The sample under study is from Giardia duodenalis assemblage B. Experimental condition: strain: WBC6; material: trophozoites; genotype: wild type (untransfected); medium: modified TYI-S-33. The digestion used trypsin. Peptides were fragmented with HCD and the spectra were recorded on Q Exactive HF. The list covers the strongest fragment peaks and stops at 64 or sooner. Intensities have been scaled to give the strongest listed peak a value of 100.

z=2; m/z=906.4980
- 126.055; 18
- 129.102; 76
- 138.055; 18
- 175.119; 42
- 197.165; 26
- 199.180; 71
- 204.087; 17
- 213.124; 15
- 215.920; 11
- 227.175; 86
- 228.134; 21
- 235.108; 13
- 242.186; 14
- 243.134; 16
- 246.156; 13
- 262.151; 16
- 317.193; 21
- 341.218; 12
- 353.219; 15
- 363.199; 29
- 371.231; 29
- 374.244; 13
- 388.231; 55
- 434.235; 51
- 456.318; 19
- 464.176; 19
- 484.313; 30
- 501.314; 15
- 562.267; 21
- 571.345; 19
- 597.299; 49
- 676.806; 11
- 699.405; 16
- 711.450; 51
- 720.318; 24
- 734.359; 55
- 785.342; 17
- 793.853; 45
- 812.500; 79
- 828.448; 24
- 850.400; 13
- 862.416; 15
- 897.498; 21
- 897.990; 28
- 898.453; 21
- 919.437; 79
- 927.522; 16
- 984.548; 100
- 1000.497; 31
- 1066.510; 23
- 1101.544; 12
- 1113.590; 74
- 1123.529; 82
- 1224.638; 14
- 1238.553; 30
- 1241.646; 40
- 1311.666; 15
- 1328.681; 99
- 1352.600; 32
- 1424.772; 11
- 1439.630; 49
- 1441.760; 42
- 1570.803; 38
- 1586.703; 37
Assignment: KIELSQEGDTPLIAAAR - 0.99
Modifications: none
Chemical formula: C78H134N22O27
Error: +1.4 ppm
Bond coverage: 14 of 16
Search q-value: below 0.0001
Order not shown by the fragments: K1-I2, P11-L12
Matched peaks: 175.119 y1, 242.186 b2, 243.134 IE internal, 246.156 y2, 317.193 y3, 353.219 b3-H2O, 371.231 b3, 388.231 y4, 434.235 b8-H2O^2, 456.318 a4, 484.313 b4, 501.314 y5, 571.345 b5, 699.405 b6, 711.450 y7, 812.500 y8, 828.448 b7, 897.498 p-H2O^2, 897.990 p-NH3^2, 927.522 y9, 984.548 y10, 1000.497 b9, 1101.544 b10, 1113.590 y11, 1241.646 y12, 1328.681 y13, 1424.772 b13, 1441.760 y14, 1570.803 y15
Likely also present: ILFSNDGFGQHYATSR (2+, m/z 906.94): 227.175 b2, 262.151 y2, 363.199 y3, 374.244 b3, 597.299 y5, 734.359 y6, 862.416 y7, 919.437 y8, 1066.510 y9, 1123.529 y10, 1238.553 y11, 1352.600 y12, 1439.630 y13, 1586.703 y14